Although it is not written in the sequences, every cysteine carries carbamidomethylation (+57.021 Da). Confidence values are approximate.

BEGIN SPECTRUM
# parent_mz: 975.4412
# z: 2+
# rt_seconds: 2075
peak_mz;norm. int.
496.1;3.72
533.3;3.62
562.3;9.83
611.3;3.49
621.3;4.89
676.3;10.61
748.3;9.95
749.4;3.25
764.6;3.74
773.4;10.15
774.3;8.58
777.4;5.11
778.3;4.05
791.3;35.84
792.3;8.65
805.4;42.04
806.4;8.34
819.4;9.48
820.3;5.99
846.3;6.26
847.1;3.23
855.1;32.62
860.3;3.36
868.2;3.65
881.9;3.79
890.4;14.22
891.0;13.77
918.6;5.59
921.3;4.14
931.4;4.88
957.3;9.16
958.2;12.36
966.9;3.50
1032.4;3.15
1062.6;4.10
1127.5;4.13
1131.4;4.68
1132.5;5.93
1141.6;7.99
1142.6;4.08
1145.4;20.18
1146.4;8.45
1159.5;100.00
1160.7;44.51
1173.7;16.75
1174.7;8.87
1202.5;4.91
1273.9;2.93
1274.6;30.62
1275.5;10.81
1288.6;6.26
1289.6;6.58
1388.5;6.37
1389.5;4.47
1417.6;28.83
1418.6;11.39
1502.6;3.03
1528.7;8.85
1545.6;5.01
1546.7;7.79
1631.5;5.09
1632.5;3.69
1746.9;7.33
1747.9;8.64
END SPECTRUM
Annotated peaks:
* 1159.5 = y12
* 1160.7 = y12 iso1
* 805.4 = y8
* 791.3 = b7
* 855.1 = y16 2+
* 1274.6 = y13
* 1417.6 = y14
* 1145.4 = b11
* 890.4 = y17 2+
* 1418.6 = y14 iso1
* 1275.5 = y13 iso1
* 676.3 = b6
* 773.4 = b7-H2O
* 748.3 = y7
* 562.3 = y5
* 1528.7 = y15-NH3
* 792.3 = b7 iso1
* 1747.9 = b17 iso1
* 1146.4 = b11 iso1
* 806.4 = y8 iso1
* 1141.6 = y12-H2O
* 1746.9 = b17
* 1388.5 = b14
* 918.6 = y9
* 1545.6 = y15
* 1202.5 = b12
* 1389.5 = b14 iso1
* 1127.5 = b11-H2O
* 533.3 = b5
* 749.4 = y7 iso1
* 1032.4 = b10
* 1502.6 = b15
Call: GIAYQE[+14.0157]DPSGLGGENEDGK
Assignment confidence: 90%
Modified residues: methylation on E6; Elemental formula: C81H124N22O34; Monoisotopic mass: 1948.8650 Da; Error: +1.4 ppm; Explained intensity: 73%; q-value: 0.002; Precursor neutral mass: 1948.868 Da; Order not fixed by the main ion series: G1-I2, P8-G10, G13-E14, E16-D17, G18-K19

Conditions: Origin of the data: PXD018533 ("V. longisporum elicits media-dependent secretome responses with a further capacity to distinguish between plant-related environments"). Organism: Verticillium longisporum. Recorded for this sample: strain: Vl43; material: culture supernatant (exoproteome); medium: simulated xylem medium; time: 4 days in test medium after 4 days pre-culture. The proteins underwent trypsin digestion. The fragmentation method was CID, and the measurements were made on LTQ Orbitrap Velos. The fragment scans are low resolution (about ±0.5 m/z).